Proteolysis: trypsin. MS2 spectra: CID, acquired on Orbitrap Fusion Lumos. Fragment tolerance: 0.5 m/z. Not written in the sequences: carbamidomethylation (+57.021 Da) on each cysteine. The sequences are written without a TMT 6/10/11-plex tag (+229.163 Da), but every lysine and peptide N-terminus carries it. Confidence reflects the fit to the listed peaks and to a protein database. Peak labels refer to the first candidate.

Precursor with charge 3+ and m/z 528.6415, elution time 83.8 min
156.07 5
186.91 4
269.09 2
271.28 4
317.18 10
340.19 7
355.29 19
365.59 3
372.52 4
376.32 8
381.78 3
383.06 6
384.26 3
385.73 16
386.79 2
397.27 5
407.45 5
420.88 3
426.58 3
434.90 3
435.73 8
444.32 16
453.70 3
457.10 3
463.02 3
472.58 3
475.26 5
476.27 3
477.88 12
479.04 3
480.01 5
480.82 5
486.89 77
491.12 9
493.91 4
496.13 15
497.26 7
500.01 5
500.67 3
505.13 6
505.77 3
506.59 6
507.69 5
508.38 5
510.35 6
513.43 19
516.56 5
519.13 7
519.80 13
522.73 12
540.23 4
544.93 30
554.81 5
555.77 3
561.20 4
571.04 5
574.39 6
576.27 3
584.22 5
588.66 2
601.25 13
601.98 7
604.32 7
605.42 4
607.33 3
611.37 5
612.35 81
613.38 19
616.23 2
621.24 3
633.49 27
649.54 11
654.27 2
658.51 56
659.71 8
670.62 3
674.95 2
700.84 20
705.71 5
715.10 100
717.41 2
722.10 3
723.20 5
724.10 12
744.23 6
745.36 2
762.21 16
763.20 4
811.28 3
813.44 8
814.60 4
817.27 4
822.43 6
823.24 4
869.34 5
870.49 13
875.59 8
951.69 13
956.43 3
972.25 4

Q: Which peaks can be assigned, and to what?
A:
| m/z | ion |
|---|---|
| 156.07 | y1 +H |
| 269.09 | y2 +L |
| 496.13 | y4 +IN |
| 633.49 | y5 +H |
| 317.18 | y5^2 |
| 762.21 | y6 +E |
| 875.59 | y7 +L |
| 486.89 | y8^2 +P |
| 444.32 | b2 +TL |
| 612.35 | b4 +PA |
| 355.29 | b5^2 +P |
| 822.43 | b6 +L |
| 951.69 | b7 +E |
| 544.93 | b8^2 +H |
| 601.25 | b9^2 +I |
| 658.51 | b10^2 +N |
| 715.10 | b11^2 +L |
| 477.88 | y8-18^2 |
| 649.54 | b10-18^2 |
| 513.43 | a3 or y9-18^2 |
| 613.38 | b4 13C |
| 763.20 | y6 13C |
| 823.24 | b6 13C |

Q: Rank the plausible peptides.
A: TLPAPLEHINLH
Estimated probability: 0.99
Other possibilities: n/a

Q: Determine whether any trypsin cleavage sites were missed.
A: Zero missed sites.

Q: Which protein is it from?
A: Sucrase-isomaltase, intestinal (Mgam, A0A571BF69), residues 1672 to 1683.

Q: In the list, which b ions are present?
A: b2, b4, b5, b6, b7, b8, b9, b10 and b11.